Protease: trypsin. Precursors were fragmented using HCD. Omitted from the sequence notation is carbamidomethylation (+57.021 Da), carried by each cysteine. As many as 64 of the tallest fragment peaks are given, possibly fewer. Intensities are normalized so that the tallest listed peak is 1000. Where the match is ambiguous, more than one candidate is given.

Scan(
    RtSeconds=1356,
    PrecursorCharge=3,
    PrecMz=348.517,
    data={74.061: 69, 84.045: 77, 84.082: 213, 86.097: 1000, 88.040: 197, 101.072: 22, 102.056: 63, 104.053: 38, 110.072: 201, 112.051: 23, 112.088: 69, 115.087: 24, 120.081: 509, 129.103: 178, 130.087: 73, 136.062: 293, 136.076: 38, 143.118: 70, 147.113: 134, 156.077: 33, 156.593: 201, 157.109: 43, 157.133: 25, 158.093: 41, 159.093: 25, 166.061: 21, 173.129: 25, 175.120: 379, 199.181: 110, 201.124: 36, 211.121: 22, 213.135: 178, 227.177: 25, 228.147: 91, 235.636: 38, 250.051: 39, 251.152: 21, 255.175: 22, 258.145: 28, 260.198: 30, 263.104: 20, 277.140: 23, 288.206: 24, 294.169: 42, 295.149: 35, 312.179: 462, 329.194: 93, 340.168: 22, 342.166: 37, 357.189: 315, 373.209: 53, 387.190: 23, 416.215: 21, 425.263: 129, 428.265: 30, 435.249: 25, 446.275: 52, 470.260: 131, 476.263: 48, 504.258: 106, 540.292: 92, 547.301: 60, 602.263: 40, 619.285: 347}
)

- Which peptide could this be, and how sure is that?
  RAEFDIHR
Chance of being right: 0.99

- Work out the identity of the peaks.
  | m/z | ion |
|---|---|
| 84.045 | immonium E-H2O |
| 86.097 | immonium L/I |
| 88.040 | immonium D |
| 102.056 | immonium E |
| 110.072 | immonium H |
| 112.088 | immonium R-NH3 |
| 120.081 | immonium F |
| 156.593 | y2++ |
| 157.109 | y1-H2O |
| 158.093 | y1-NH3 |
| 175.120 | y1 |
| 211.121 | b2-NH3 |
| 213.135 | y3++ |
| 228.147 | b2 |
| 251.152 | internal IH |
| 263.104 | internal FD |
| 294.169 | y2-H2O |
| 295.149 | y2-NH3 |
| 312.179 | y2 |
| 329.194 | a3 |
| 357.189 | b3 |
| 425.263 | y3 |
| 476.263 | a4 |
| 504.258 | b4 |
| 540.292 | y4 |
| 602.263 | b5-NH3 |
| 619.285 | b5 |

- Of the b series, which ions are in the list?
  b2, b3, b4 and b5.

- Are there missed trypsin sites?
  Missed cleavages: 1; C-terminal to R1.